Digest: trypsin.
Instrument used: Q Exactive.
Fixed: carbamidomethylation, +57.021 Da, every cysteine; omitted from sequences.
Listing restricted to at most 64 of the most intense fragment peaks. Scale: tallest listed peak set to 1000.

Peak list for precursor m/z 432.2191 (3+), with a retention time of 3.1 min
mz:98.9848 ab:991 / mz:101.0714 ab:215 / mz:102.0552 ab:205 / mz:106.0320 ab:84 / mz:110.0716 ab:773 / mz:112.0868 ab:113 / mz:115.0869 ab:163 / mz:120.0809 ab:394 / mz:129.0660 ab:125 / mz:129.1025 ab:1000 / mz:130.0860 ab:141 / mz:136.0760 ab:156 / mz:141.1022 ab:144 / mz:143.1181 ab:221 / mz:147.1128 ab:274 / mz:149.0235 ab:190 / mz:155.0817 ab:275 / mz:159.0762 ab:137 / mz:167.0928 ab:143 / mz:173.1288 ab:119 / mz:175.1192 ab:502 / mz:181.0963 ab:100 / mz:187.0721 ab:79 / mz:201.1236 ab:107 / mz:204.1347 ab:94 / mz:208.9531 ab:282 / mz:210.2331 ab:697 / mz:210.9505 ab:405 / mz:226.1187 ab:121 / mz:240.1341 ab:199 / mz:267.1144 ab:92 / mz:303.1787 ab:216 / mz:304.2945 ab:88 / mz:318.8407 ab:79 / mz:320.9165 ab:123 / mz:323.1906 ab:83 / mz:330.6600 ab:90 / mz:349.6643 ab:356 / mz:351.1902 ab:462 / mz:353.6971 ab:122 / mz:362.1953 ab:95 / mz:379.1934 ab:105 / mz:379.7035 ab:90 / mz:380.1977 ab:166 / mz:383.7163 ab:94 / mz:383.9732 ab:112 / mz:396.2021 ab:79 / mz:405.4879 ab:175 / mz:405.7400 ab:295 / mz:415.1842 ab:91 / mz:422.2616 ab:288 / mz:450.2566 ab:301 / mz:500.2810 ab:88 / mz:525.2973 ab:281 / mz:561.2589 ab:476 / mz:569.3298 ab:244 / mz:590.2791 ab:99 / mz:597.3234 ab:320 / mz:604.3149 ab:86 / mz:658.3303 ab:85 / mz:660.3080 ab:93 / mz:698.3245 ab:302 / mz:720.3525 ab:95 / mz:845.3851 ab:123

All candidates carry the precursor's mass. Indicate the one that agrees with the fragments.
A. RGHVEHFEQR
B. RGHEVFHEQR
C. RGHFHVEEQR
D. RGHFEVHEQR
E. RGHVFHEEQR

Answer E: RGHVFHEEQR. b and y ions with a match: 5 for A, 3 for B, 4 for C, 3 for D and 9 for E.

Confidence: 0.99
Explained peaks: 101.07 Q immonium, 102.06 E immonium, 110.07 H immonium, 112.09 R-NH3 immonium, 120.08 F immonium, 167.09 b3-H2O^2, 175.12 y1, 303.18 y2, 323.19 a3, 349.66 y5^2, 351.19 b3, 422.26 a4, 450.26 b4, 561.26 y4, 569.33 a5, 597.32 b5, 698.32 y5, 845.39 y6